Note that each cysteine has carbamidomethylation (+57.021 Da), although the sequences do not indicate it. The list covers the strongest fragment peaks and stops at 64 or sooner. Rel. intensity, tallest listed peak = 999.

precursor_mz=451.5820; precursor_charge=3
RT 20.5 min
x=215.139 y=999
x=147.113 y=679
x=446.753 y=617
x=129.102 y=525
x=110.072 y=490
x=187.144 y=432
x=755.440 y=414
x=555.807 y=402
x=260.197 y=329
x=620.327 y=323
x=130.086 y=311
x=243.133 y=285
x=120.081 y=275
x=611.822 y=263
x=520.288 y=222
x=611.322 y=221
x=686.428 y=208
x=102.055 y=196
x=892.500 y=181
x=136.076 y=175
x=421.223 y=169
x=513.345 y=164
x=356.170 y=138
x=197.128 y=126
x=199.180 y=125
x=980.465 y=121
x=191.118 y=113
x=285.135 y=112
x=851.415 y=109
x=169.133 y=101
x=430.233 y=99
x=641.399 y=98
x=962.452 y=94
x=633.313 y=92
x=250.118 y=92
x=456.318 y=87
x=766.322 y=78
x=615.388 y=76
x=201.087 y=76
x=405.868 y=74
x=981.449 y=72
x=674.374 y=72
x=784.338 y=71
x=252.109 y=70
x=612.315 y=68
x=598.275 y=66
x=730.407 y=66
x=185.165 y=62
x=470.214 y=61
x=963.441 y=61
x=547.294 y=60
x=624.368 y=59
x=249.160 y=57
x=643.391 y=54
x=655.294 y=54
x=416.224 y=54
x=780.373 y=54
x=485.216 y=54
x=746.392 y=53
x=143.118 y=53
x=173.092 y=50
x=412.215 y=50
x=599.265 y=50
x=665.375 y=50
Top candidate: LEAFHNQGPVIK - 99%
Molecular formula: C62H97N17O17
Monoisotopic mass: 1351.7248 Da
Error: -0.5 ppm
Backbone bonds with an ion: 10 of 11
Protein match: Small ribosomal subunit protein uS7m (MRPS7, Q9Y2R9)
Taxon: Homo sapiens
Measured neutral mass: 1351.724 Da
Interpreted peaks:
- 102.055: E immonium
- 110.072: H immonium
- 120.081: F immonium
- 129.102: y1-H2O
- 130.086: y1-NH3
- 147.113: y1
- 169.133: int(PV-CO)
- 173.092: int(EA-CO)
- 197.128: int(PV)
- 201.087: int(EA)
- 215.139: a2
- 243.133: b2
- 252.109: int(HN)
- 260.197: y2
- 285.135: int(FH)
- 356.170: int(AFH)
- 446.753: y8++
- 456.318: y4
- 470.214: int(AFHN)
- 485.216: int(EAFH)
- 513.345: y5
- 520.288: y9++
- 547.294: y10-NH3++
- 555.807: y10++
- 611.322: y11-H2O++
- 611.822: y11-H2O++ isotope
- 620.327: y11++
- 624.368: y6-NH3
- 641.399: y6
- 755.440: y7
- 892.500: y8

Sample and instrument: Taxonomy: Homo sapiens. Tandem mass spectra were obtained by HCD.